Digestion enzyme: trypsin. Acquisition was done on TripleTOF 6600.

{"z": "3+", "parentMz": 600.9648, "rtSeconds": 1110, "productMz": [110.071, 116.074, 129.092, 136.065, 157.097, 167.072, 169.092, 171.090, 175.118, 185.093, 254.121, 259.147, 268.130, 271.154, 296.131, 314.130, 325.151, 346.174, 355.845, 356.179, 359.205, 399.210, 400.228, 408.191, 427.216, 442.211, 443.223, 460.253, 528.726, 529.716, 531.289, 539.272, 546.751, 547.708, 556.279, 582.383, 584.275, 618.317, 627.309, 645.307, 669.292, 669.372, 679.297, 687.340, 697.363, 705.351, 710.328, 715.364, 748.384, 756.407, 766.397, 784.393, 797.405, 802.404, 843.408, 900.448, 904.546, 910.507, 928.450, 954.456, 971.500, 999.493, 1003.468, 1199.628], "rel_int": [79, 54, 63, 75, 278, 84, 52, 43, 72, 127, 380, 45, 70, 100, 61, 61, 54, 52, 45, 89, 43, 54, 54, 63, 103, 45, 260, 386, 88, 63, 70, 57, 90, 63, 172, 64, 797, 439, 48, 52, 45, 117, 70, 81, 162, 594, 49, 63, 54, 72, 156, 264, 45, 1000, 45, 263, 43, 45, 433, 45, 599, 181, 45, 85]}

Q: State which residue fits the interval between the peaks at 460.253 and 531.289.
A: Delta = 71.036; match: alanine (A) (residue mass 71.037).

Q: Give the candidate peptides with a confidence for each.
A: NRPSELSSGAPSSAPSTR - 99%

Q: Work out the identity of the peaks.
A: {"175.118": "y1", "460.253": "y4", "531.289": "y5", "618.317": "y6", "705.351": "y7", "802.404": "y8", "271.154": "b2", "584.275": "b5", "697.363": "b6", "784.393": "b7", "928.450": "b9", "999.493": "b10", "346.174": "y3-NH3", "443.223": "y4-NH3", "687.340": "y7-H2O", "254.121": "b2-NH3", "766.397": "b7-H2O", "427.216": "b8-H2O^2", "556.279": "a5", "669.372": "a6", "900.448": "a9", "157.097": "PS-CO internal", "185.093": "PS internal"}